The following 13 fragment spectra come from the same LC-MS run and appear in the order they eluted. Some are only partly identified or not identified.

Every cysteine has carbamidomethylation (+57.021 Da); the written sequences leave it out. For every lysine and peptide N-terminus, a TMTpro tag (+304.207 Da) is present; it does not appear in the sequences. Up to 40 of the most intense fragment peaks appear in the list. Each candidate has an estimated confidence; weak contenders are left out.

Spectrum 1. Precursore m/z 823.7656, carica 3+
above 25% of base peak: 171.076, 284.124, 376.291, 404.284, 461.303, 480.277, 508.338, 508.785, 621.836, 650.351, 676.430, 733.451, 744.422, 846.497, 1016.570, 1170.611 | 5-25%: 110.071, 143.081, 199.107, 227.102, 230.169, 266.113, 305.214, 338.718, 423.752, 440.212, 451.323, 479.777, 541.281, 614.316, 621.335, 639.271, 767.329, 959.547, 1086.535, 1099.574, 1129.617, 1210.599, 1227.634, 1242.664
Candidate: VGP[Oxidation]P[Oxidation]GPSGNAGP[Oxidation]P[Oxidation]GP[Oxidation]P[Oxidation]GPAGK
ID confidence: medium
Ion assignments: internal GP[Oxidation]-28 (143.081), internal GP[Oxidation] (171.076), internal P[Oxidation]P[Oxidation]-28 (199.107), internal P[Oxidation]P[Oxidation] (227.102), internal GP[Oxidation]P[Oxidation] (284.124), tag ion (305.214), y4(2+) (338.718), a1 (376.291), b1 (404.284), y6(2+) (423.752), y1 (451.323), b2 (461.303), y7(2+) (480.277), y2 (508.338), y8(2+) (508.785), y10(2+) (621.836), y11(2+) (650.351), y4 (676.430), y5 (733.451), b5 (744.422), y6 (846.497), y7 (959.547), y8 (1016.570), b9 (1099.574), y9 (1129.617), b10 (1170.611), b11-17 (1210.599), b11 (1227.634), y10 (1242.664)

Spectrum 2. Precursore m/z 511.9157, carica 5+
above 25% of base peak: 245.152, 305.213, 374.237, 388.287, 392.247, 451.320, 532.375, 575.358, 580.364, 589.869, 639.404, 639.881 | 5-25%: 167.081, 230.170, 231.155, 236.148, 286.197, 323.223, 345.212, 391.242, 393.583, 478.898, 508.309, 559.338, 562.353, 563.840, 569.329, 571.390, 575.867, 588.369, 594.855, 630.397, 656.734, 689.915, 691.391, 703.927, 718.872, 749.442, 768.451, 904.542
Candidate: SPVKEEVKS[Dehydrated]PEK
ID confidence: medium
Runners-up: SPVKEEVKSPE[Dehydrated]K [very low]
From protein: Neurofilament heavy polypeptide (NEFH, P12036)
Ion assignments (best match): internal S[Dehydrated]P (167.081), tag ion (305.213), b1 (392.247), y5(3+) (393.583), y1 (451.320), prec-18(5+) (508.309), internal VK (532.375), y2-18 (562.353), b5(2+) (575.358), y2 (580.364), b3 (588.369), y5(2+) (589.869), y6-18(2+) (630.397), y6(2+) (639.404), b6(2+) (639.881), y9(3+) (656.734), internal KEE (691.391), y7(2+) (703.927), y8(2+) (768.451)

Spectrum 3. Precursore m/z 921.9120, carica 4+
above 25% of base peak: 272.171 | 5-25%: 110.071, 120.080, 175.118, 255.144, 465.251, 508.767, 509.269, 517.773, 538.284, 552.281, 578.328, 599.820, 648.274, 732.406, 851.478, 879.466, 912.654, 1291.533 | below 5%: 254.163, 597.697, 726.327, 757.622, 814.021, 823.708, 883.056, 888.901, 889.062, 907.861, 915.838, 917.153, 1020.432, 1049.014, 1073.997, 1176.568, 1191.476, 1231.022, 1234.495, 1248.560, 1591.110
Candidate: CLPGFHSLSEGGCRPCTCNPAGSLDTCDPR picked at isotope +2
ID confidence: fairly high
Mods: only the fixed ones; Calculated monoisotopic mass: 3681.6176 Da; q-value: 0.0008; From protein: Laminin subunit gamma-3 (LAMC3, Q9Y6N6); Order not fixed by the main ion series: P3-G4, L8-A21, G22-D25, T26-D28
Ion assignments: Imm-H (110.071), Imm-F (120.080), y1 (175.118), y2-17 (255.144), y2 (272.171), b1 (465.251), b6(2+) (508.767), b6(2+) isotope (509.269), b7(2+) (552.281), b2 (578.328), b8-18(2+) (599.820), y5 (648.274), b4 (732.406), a5 (851.478), b5 (879.466), prec-17(4+) (917.153), y9 (1020.432)

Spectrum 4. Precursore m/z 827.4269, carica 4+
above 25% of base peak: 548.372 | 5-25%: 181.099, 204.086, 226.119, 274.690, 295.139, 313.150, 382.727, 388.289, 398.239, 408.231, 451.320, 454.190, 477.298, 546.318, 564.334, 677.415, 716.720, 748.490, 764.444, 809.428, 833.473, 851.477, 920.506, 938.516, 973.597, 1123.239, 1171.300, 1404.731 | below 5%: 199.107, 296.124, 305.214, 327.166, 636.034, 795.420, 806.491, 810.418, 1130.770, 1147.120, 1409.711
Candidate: TASISSSPSEGTPTVGSYGCTPQSLPK picked at isotope +2
ID confidence: fairly high
Mods: only the fixed ones; Calculated monoisotopic mass: 3303.6790 Da; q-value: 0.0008; From protein: La-related protein 1 (LARP1, Q6PKG0); Order not fixed by the main ion series: T1-A2, P8-T12, P13-T21, P22-Q23, S24-L25
Ion assignments: internal TP-18 (181.099), internal TP (199.107), internal PQ (226.119), y2(2+) (274.690), internal PQS-18 (295.139), tag ion (305.214), internal PQS (313.150), internal TPQ (327.166), y1 (451.320), b2 (477.298), b3-18 (546.318), y2 (548.372), b3 (564.334), b4 (677.415), y4 (748.490), b5 (764.444), b6-18 (833.473), b6 (851.477), b7-18 (920.506), b7 (938.516), y6 (973.597), b12 (1409.711)

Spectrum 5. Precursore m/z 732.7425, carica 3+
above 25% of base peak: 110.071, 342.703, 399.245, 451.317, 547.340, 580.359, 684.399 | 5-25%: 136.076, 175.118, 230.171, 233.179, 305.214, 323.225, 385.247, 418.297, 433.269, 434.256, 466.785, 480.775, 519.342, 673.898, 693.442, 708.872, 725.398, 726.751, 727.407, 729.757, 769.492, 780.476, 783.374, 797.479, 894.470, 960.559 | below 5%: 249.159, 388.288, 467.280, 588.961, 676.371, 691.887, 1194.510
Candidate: LEHLYLNNN[Deamidated]SIEK
ID confidence: low
Runners-up: LEHLYLN[Deamidated]NNSIEK [very low]; LEHLYLNN[Deamidated]NSIEK [very low]
From protein: Prolargin (PRELP, P51888)
Ion assignments (best match): Imm-H (110.071), Imm-Y (136.076), tag ion (305.214), b3(2+) (342.703), b4(2+) (399.245), b1 (418.297), y1 (451.317), b5(2+) (480.775), a2 (519.342), b2 (547.340), y2 (580.359), b3 (684.399), y3 (693.442), b9(2+) (708.872), y4 (780.476), b4 (797.479)

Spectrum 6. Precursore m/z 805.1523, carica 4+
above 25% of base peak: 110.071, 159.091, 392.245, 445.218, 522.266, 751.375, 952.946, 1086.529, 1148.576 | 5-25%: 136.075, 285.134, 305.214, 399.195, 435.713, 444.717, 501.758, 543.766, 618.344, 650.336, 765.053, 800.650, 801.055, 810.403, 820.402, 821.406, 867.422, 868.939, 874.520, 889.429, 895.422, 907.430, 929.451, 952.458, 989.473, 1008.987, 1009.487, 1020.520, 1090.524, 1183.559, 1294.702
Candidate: SPESDSIQWFHNGNLIPTHTQPSYR picked at isotope +2
ID confidence: high
Mods: only the fixed ones; Calculated monoisotopic mass: 3214.5757 Da; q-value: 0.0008; Order not fixed by the main ion series: P2-E3, S4-D5, W9-G13, P22-R25
Ion assignments: Imm-H (110.071), Imm-Y (136.075), Imm-W (159.091), internal FH (285.134), tag ion (305.214), b1 (392.245), internal NGNL (399.195), y7-18(2+) (435.713), y7(2+) (444.717), y7(2+) isotope (445.218), y4 (522.266), y9(2+) (543.766), b3 (618.344), y5 (650.336), y6 (751.375), b5 (820.402), b5 isotope (821.406), b6-18 (889.429), b13(2+) (895.422), b6 (907.430), b14(2+) (952.458), y8 (989.473), b15(2+) (1008.987), b15(2+) isotope (1009.487), b7 (1020.520), y9 (1086.529), b8 (1148.576), y11-18 (1294.702)

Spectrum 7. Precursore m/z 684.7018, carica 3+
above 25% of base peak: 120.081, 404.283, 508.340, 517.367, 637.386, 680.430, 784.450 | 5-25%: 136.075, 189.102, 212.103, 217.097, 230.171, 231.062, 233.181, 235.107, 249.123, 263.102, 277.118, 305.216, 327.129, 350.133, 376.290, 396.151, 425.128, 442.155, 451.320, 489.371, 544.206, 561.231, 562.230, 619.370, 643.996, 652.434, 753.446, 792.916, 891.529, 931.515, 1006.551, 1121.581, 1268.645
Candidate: VLYPNDN[Deamidated]FFEGK
ID confidence: high
Mods: deamidation on N7; Calculated monoisotopic mass: 2051.0861 Da; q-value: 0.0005; Order not fixed by the main ion series: P4-N5
Ion assignments: Imm-F (120.081), Imm-Y (136.075), internal PN (212.103), internal DN[Deamidated] (231.062), internal N[Deamidated]F-28 (235.107), internal FE-28 (249.123), internal N[Deamidated]F (263.102), internal FE (277.118), tag ion (305.216), internal PND (327.129), a1 (376.290), b1 (404.283), internal PNDN[Deamidated] (442.155), y1 (451.320), a2 (489.371), y2 (508.340), b2 (517.367), y3-18 (619.370), y3 (637.386), a3 (652.434), b3 (680.430), y4 (784.450), b5 (891.529), y5 (931.515), b6 (1006.551), b7 (1121.581), b8 (1268.645)

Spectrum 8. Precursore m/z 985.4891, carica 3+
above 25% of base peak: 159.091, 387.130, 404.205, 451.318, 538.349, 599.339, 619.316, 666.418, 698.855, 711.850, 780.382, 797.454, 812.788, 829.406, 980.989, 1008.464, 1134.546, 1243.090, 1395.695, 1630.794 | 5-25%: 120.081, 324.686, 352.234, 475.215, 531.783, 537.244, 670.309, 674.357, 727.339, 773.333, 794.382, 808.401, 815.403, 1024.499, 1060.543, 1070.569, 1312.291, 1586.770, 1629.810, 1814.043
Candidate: DDRDSPVFWYAPECLMQSK picked at isotope +2
ID confidence: fairly high
Mods: only the fixed ones; Calculated monoisotopic mass: 2951.4443 Da; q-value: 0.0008; From protein: Tyrosine-protein kinase JAK1 (JAK1, P23458); Order not fixed by the main ion series: D1-W9, Y10-E13, C14-L15
Ion assignments: Imm-F (120.081), Imm-W (159.091), internal PEC (387.130), y1 (451.318), y2 (538.349), y3 (666.418), b9(2+) (711.850), y4 (797.454), y6 (1070.569)

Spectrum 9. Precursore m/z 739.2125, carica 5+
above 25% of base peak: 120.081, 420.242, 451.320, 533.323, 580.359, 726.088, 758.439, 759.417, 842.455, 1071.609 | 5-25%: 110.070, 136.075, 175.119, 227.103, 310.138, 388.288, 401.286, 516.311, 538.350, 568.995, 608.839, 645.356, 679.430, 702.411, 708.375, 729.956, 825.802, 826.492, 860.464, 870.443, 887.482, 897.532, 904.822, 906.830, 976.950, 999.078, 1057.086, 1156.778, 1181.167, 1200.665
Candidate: DLPETLNELHLDHNKIQAIELEDLLR picked at isotope +2
ID confidence: fairly high
Mods: only the fixed ones; Calculated monoisotopic mass: 3689.0285 Da; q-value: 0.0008; From protein: Biglycan (BGN, P21810); Order not fixed by the main ion series: P3-E4, L6-L9, H10-Q17, A18-I19
Ion assignments: Imm-H (110.070), y1 (175.119), internal PE (227.103), y3 (401.286), b1 (420.242), y4 (516.311), b2 (533.323), y5 (645.356), y6 (758.439), b4 (759.417), b5-18 (842.455), b5 (860.464), y7-17 (870.443), y7 (887.482), y9 (1071.609), y17(2+) (1181.167)

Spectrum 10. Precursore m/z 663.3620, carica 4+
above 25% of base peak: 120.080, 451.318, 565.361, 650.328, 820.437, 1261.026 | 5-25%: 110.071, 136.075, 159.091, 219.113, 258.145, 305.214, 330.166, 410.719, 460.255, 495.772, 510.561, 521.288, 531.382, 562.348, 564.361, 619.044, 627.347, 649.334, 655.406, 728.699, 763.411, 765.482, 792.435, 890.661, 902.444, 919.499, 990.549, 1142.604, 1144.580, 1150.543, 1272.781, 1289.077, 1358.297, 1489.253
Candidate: TDEIGVAFGVTIDFDTVNK picked at isotope +1
ID confidence: high
Mods: only the fixed ones; Calculated monoisotopic mass: 2648.4194 Da; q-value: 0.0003; From protein: Glycine--tRNA ligase (GARS1, P41250); Order not fixed by the main ion series: T1-D2, F8-I12, D13-D15, T16-V17
Ion assignments: Imm-F (120.080), internal AF (219.113), internal GVT (258.145), tag ion (305.214), internal TID (330.166), y1 (451.318), b2 (521.288), y2 (565.361), b3 (650.328), b4 (763.411), y4 (765.482), a5 (792.435), b5 (820.437), b6 (919.499), b7 (990.549), y7 (1142.604)

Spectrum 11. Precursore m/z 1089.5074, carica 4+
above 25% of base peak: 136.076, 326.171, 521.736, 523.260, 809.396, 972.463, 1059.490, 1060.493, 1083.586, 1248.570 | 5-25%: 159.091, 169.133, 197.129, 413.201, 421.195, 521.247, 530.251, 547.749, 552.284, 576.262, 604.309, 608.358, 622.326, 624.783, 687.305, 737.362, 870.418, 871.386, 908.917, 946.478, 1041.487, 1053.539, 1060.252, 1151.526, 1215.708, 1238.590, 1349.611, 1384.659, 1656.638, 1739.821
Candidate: TDSSNYSPVEMWNGGCQIVALNFQTPGPEMDVYQGR picked at isotope +3
ID confidence: fairly high
Mods: only the fixed ones; Calculated monoisotopic mass: 4350.9945 Da; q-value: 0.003; From protein: 1-phosphatidylinositol 4,5-bisphosphate phosphodiesterase delta-1 (PLCD1, P51178); Order not fixed by the main ion series: T1-N5, P8-E10, M11-Q24, P28-M30, Y33-R36
Ion assignments: Imm-Y (136.076), Imm-W (159.091), internal PV-28 (169.133), internal PV (197.129), internal PVE (326.171), internal SPVE (413.201), y4 (523.260), y9(2+) (547.749), y10(2+) (576.262), y5 (622.326), y11(2+) (624.783), y6 (737.362), b5 (809.396), b6 (972.463), b7-18 (1041.487), b7 (1059.490), b7 isotope (1060.493), y10 (1151.526), b9-17 (1238.590), y11 (1248.570), y12 (1349.611), b10 (1384.659)

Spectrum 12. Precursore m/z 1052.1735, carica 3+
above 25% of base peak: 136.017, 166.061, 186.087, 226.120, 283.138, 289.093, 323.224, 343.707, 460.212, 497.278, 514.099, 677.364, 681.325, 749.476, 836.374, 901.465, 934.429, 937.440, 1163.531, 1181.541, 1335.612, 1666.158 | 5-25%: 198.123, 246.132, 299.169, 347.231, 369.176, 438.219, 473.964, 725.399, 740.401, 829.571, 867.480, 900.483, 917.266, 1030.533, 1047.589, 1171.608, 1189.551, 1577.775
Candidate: DWDDTPFPQGIELFCQPGGWQLSR picked at isotope +1
ID confidence: medium
Ion assignments: b4 (836.374), y8 (900.483), b5 (937.440), b7-18 (1163.531), b7 (1181.541), y11 (1335.612), y13 (1577.775)

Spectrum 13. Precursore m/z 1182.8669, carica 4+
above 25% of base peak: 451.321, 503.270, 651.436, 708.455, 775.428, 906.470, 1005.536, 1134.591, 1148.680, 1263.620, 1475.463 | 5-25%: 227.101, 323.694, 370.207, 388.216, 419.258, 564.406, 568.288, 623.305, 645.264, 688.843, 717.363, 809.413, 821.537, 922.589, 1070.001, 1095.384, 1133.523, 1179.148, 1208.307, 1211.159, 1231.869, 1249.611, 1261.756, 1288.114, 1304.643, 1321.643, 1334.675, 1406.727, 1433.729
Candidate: NNIEMVEEGISTCENLQDLLLSSNSLQQLPETIGSLK picked at isotope +3
ID confidence: fairly high
Mods: only the fixed ones; Calculated monoisotopic mass: 4724.4385 Da; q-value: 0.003; From protein: Erbin (ERBIN, Q96RT1); Order not fixed by the main ion series: N2-E4, G9-I10, S11-Q28, P30-E31
Ion assignments: internal PE (227.101), internal LQQ (370.207), b1 (419.258), y1 (451.321), y2 (564.406), y3 (651.436), y4 (708.455), b4 (775.428), y5 (821.537), b5 (906.470), y6 (922.589), b6 (1005.536), b7 (1134.591), y8 (1148.680), y9 (1261.756), b8 (1263.620), b10 (1433.729)

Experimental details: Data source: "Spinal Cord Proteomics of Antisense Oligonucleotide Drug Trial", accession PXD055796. Sample species: Homo sapiens. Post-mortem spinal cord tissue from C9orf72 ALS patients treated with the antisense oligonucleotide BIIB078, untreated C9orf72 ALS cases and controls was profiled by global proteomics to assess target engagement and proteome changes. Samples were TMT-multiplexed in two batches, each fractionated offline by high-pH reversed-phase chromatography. Experimental condition: run type: fraction series; material: spinal cord tissue; extract: high-pH reversed-phase peptide fraction; fraction: 86. The sample was digested using trypsin. Mass spectrometer: Orbitrap Astral. Fragmentation method: HCD.